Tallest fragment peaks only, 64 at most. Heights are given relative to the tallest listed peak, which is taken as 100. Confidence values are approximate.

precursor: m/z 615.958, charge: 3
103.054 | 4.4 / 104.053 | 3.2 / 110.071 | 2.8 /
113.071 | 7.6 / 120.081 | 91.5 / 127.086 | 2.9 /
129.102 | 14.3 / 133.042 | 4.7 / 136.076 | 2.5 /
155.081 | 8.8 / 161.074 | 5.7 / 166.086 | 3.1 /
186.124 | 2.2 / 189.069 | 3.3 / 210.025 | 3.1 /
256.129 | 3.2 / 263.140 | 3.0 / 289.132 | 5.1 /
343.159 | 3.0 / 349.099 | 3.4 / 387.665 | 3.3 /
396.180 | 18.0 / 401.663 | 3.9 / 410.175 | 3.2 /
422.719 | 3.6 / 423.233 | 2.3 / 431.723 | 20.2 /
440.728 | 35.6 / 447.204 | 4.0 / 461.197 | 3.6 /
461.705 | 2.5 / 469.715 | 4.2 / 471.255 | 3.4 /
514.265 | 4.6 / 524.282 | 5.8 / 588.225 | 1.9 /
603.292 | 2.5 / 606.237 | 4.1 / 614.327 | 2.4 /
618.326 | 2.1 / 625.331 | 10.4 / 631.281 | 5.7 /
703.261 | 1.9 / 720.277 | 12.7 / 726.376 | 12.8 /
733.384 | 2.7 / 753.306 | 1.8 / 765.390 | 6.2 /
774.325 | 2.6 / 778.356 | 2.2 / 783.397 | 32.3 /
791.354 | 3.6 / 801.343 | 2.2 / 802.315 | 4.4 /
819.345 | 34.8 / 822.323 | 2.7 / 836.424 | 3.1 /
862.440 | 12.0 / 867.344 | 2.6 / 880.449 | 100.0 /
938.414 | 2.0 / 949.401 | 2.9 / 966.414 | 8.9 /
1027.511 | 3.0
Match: GMC[Carbamidomethyl]KENVFPGTTTRTF
Assignment confidence: 0.99
Bond coverage: 12 of 15
Species: Homo sapiens
Order not shown by the fragments: G1-M2, K4-E5, R14-T15
Ions assigned:
103.054 | 4.4 <unassigned> / 104.053 | 3.2 <imm(M)> / 110.071 | 2.8 <unassigned> /
113.071 | 7.6 <unassigned> / 120.081 | 91.5 <imm(F)> / 127.086 | 2.9 <int. PG-CO> /
129.102 | 14.3 <unassigned> / 133.042 | 4.7 <imm(C(cam))> / 136.076 | 2.5 <unassigned> /
155.081 | 8.8 <int. PG> / 161.074 | 5.7 <a2> / 166.086 | 3.1 <y1> /
186.124 | 2.2 <unassigned> / 189.069 | 3.3 <b2> / 210.025 | 3.1 <unassigned> /
256.129 | 3.2 <int. PGT> / 263.140 | 3.0 <unassigned> / 289.132 | 5.1 <int. C[Carbamidomethyl]K> /
343.159 | 3.0 <int. ENV> / 349.099 | 3.4 <b3> / 387.665 | 3.3 <unassigned> /
396.180 | 18.0 <unassigned> / 401.663 | 3.9 <b7-NH3++> / 410.175 | 3.2 <b7++> /
422.719 | 3.6 <unassigned> / 423.233 | 2.3 <y3> / 431.723 | 20.2 <y8-H2O++> /
440.728 | 35.6 <y8++> / 447.204 | 4.0 <unassigned> / 461.197 | 3.6 <unassigned> /
461.705 | 2.5 <unassigned> / 469.715 | 4.2 <unassigned> / 471.255 | 3.4 <int. KENV> /
514.265 | 4.6 <y9++> / 524.282 | 5.8 <y4> / 588.225 | 1.9 <b5-H2O> /
603.292 | 2.5 <unassigned> / 606.237 | 4.1 <b5> / 614.327 | 2.4 <int. PGTTTR> /
618.326 | 2.1 <unassigned> / 625.331 | 10.4 <y5> / 631.281 | 5.7 <unassigned> /
703.261 | 1.9 <unassigned> / 720.277 | 12.7 <b6> / 726.376 | 12.8 <y6> /
733.384 | 2.7 <unassigned> / 753.306 | 1.8 <unassigned> / 765.390 | 6.2 <y7-H2O> /
774.325 | 2.6 <unassigned> / 778.356 | 2.2 <unassigned> / 783.397 | 32.3 <y7> /
791.354 | 3.6 <a7> / 801.343 | 2.2 <b7-H2O> / 802.315 | 4.4 <b7-NH3> /
819.345 | 34.8 <b7> / 822.323 | 2.7 <unassigned> / 836.424 | 3.1 <unassigned> /
862.440 | 12.0 <y8-H2O> / 867.344 | 2.6 <unassigned> / 880.449 | 100.0 <y8> /
938.414 | 2.0 <a8> / 949.401 | 2.9 <unassigned> / 966.414 | 8.9 <b8> /
1027.511 | 3.0 <y9>

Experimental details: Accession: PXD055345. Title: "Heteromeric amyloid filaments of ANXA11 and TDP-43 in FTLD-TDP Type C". The material is from Homo sapiens. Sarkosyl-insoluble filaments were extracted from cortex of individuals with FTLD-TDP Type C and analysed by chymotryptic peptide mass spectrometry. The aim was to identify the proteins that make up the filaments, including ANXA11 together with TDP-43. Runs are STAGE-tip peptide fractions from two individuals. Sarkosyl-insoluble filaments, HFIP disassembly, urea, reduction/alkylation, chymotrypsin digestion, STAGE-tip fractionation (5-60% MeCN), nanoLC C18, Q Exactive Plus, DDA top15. Sample details: material: prefrontal cortex, sarkosyl-insoluble filament extract; clinical group: FTLD-TDP type C; extract: sarkosyl-insoluble, chymotrypsin digest; fraction: 4. The proteins underwent chymotrypsin digestion. Peptides were fragmented with HCD and the spectra were recorded on Q Exactive Plus.